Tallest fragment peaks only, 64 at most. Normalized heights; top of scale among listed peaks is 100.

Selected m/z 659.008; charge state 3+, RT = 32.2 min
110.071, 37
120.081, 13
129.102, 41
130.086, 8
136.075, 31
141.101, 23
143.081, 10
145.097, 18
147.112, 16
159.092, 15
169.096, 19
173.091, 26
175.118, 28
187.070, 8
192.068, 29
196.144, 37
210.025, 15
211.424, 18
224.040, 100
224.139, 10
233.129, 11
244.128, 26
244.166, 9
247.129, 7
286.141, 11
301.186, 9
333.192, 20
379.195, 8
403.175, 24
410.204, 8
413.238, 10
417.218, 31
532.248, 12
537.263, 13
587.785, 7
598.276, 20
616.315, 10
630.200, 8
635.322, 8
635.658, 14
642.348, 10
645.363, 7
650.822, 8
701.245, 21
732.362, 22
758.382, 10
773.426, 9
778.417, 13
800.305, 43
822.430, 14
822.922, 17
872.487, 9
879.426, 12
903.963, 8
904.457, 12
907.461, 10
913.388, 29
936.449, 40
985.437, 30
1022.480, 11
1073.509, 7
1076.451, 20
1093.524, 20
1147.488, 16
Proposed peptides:
1) APYKEVLTHGFTVDGQGR 99%
PTMs: none; Molecular formula: C88H135N25O27; Calculated monoisotopic mass: 1973.9959 Da; Intensity explained: 29%; Backbone bonds with an ion: 11 of 17; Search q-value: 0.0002
Assignments:
936.449,y9
110.071,Imm-H
136.075,Imm-Y
417.218,y4
175.118,y1
141.101,a2
732.362,y7
169.096,b2
822.430,y15++
120.081,Imm-F
537.263,y10++
879.426,y8
532.248,y5
758.382,y14++
903.963,y16++
635.322,y12-H2O++
587.785,y11++
1073.509,y10

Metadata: Digest: trypsin. Instrument used: Q Exactive HF.